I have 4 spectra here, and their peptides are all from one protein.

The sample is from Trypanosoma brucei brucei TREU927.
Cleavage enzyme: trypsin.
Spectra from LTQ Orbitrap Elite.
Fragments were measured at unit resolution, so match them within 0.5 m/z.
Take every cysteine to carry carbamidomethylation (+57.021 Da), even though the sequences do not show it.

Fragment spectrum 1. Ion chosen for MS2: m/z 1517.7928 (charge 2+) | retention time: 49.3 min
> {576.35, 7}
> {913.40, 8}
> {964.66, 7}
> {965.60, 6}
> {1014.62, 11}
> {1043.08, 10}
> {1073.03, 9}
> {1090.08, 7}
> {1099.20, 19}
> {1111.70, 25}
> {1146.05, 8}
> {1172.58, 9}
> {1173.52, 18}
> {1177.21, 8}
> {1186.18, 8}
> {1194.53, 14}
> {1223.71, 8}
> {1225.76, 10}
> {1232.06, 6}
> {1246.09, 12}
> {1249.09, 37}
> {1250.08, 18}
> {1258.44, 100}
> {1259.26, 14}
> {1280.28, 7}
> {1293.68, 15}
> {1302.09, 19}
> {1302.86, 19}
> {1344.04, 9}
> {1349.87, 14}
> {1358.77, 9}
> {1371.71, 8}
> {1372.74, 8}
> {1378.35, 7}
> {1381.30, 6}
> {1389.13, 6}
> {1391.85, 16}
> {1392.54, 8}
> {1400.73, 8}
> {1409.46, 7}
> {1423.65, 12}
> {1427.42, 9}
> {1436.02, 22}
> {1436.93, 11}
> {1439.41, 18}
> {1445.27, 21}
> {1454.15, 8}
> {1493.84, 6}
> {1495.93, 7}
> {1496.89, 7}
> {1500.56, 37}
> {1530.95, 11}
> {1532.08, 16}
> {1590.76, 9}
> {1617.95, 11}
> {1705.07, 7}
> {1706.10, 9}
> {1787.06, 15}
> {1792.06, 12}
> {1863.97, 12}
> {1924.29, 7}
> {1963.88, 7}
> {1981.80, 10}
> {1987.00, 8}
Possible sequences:
1. ASVFDKPGLVGTASSSPNAHGSQFFILTAK | 90%
Assignments: [(1014.62, "b10"), (1111.70, "y10"), (1194.53, "y24++"), (1225.76, "b13-H2O"), (1258.44, "y25++"), (1302.86, "a14 or y12-NH3"), (1358.77, "b27++"), (1409.46, "b28++"), (1530.95, "y14"), (1617.95, "y15"), (1705.07, "y16"), (1706.10, "y16 13C"), (1787.06, "b19"), (1792.06, "y17")]

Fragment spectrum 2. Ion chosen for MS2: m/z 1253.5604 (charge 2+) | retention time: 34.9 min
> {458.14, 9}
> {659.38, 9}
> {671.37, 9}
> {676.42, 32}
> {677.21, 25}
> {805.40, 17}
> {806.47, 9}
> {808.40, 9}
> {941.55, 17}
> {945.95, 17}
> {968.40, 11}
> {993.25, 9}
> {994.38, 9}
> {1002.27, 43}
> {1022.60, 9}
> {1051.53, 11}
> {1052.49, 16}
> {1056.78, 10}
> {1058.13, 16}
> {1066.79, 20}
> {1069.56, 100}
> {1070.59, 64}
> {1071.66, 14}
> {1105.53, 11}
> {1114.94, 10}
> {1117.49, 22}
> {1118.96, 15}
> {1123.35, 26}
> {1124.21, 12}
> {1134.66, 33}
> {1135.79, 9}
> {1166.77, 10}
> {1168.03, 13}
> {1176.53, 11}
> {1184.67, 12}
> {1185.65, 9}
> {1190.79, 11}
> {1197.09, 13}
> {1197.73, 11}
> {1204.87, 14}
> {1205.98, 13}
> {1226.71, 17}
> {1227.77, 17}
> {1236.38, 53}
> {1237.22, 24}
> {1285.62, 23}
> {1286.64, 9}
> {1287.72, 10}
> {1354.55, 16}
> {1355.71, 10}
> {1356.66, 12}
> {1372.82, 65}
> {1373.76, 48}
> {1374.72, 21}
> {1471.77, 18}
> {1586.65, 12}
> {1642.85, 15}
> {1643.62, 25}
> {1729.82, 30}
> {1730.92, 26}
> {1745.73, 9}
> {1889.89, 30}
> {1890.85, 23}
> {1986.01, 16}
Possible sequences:
1. NFIELCSGNVSTDTYESGNRDK | 99%
Assignments: [(659.38, "y6-NH3"), (676.42, "y6"), (805.40, "y7"), (806.47, "y7 13C"), (968.40, "y8"), (1002.27, "y18++"), (1051.53, "y9-H2O"), (1052.49, "y9-NH3"), (1066.79, "y19++"), (1069.56, "y9"), (1070.59, "y9 13C"), (1117.49, "b10-NH3"), (1123.35, "y20++ or b20++"), (1134.66, "b10"), (1135.79, "b10 13C"), (1184.67, "y10"), (1185.65, "y10 13C"), (1285.62, "y11"), (1286.64, "y11 13C"), (1372.82, "y12"), (1373.76, "y12 13C"), (1471.77, "y13"), (1642.85, "y15"), (1729.82, "y16"), (1730.92, "y16 13C"), (1889.89, "y17"), (1890.85, "y17 13C")]

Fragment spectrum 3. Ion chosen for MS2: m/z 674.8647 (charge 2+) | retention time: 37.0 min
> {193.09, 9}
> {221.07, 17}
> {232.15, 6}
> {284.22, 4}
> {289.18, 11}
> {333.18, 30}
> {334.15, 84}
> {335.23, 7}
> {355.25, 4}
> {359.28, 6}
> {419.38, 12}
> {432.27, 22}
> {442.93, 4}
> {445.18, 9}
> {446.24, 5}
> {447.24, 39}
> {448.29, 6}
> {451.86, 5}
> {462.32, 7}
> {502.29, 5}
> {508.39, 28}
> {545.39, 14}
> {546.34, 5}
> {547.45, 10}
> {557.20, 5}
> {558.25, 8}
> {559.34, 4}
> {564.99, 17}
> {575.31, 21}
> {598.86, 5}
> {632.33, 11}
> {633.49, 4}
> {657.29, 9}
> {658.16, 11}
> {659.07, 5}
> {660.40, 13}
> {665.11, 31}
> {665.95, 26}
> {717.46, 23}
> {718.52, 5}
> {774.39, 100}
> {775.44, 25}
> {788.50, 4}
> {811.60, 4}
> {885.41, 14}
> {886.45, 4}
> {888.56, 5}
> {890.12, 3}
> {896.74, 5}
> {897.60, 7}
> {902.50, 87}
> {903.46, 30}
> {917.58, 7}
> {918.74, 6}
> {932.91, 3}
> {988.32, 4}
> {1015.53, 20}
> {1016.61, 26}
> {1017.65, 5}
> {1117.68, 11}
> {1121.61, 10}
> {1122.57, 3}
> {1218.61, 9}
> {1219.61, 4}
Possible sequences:
1. GYLIQGGDIVTGR | 99%
Assignments: [(193.09, "a2"), (221.07, "b2"), (232.15, "y2"), (333.18, "y3"), (334.15, "b3"), (359.28, "y7++"), (432.27, "y4"), (447.24, "b4"), (448.29, "b4 13C"), (451.86, "y9++"), (508.39, "y10++"), (545.39, "y5"), (546.34, "y5 13C"), (557.20, "b5-H2O"), (558.25, "b5-NH3"), (564.99, "y11++"), (575.31, "b5"), (632.33, "b6"), (633.49, "b6 13C"), (660.40, "y6"), (717.46, "y7"), (718.52, "y7 13C"), (774.39, "y8"), (775.44, "y8 13C"), (885.41, "y9-NH3"), (886.45, "y9-NH3 13C"), (902.50, "y9"), (903.46, "y9 13C"), (917.58, "b9"), (1015.53, "y10"), (1016.61, "b10"), (1017.65, "b10 13C"), (1117.68, "b11")]

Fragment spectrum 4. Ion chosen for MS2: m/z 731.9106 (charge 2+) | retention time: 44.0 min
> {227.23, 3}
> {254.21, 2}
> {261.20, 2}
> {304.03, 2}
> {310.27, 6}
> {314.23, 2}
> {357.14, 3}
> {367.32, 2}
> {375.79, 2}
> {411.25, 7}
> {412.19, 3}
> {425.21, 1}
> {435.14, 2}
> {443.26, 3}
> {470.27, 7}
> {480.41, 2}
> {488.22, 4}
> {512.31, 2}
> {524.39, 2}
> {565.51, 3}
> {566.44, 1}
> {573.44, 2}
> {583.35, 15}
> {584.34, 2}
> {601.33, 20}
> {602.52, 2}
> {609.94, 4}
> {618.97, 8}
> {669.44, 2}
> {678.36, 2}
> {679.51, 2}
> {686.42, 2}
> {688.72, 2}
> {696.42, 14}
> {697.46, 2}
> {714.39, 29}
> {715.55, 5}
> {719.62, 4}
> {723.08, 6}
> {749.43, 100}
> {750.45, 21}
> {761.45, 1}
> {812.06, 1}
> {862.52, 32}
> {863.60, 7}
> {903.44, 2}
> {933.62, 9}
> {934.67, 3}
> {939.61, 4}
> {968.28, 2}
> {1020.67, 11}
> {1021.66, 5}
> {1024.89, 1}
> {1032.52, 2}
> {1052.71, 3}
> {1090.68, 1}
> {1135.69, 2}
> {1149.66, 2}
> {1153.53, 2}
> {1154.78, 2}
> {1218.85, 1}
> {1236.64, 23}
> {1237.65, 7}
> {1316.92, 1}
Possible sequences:
1. LISESALPQLTYK | 99%
Assignments: [(227.23, "b2"), (310.27, "y2"), (314.23, "b3"), (411.25, "y3"), (412.19, "y3 13C"), (443.26, "b4"), (512.31, "b5-H2O"), (583.35, "b6-H2O"), (601.33, "b6"), (602.52, "b6 13C"), (609.94, "y11-H2O++"), (618.97, "y11++"), (686.42, "a7"), (696.42, "b7-H2O"), (697.46, "b7-H2O 13C"), (714.39, "b7"), (715.55, "b7 13C"), (723.08, "parent-H2O++"), (749.43, "y6"), (750.45, "y6 13C"), (862.52, "y7"), (863.60, "y7 13C"), (933.62, "y8"), (934.67, "y8 13C"), (939.61, "b9"), (1020.67, "y9"), (1021.66, "y9 13C"), (1052.71, "b10"), (1135.69, "b11-H2O"), (1153.53, "b11"), (1236.64, "y11"), (1237.65, "y11 13C")]

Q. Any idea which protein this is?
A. Peptidyl-prolyl cis-trans isomerase (Tb11.01.1215, Q383Y4).

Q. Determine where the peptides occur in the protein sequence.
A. NFIELCSGNVSTDTYESGNRDK (36-57), LISESALPQLTYK (58-70), GYLIQGGDIVTGR (80-92), ASVFDKPGLVGTASSSPNAHGSQFFILTAK (112-141).

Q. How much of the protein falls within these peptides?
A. Sequence coverage: 78/190 residues, 41%.